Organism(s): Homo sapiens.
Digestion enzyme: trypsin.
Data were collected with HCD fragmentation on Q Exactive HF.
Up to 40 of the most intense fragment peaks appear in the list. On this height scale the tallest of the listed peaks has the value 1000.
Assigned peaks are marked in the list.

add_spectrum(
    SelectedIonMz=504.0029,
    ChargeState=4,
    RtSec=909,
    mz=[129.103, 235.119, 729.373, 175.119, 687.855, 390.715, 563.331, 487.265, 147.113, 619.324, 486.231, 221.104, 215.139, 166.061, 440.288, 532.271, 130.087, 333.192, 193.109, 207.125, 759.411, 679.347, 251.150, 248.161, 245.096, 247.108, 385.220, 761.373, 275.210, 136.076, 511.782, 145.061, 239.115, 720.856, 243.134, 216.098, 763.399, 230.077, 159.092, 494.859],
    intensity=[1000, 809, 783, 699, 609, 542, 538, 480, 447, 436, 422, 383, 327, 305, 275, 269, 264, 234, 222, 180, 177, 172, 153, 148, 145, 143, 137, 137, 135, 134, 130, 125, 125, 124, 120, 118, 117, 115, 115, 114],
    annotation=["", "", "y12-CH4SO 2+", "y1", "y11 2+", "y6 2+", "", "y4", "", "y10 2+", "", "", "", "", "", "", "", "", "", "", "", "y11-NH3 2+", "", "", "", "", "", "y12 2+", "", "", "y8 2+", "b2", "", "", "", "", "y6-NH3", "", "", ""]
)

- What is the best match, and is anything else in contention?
  SGLPHM(+15.99)HSQLEHRPSQR - high

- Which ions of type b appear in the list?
  b2.

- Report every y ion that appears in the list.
  y1, y4, y6, y8, y10, y11 and y12.

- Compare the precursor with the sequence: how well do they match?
  The deviation from the calculated m/z of 504.0012 is +3.3 ppm.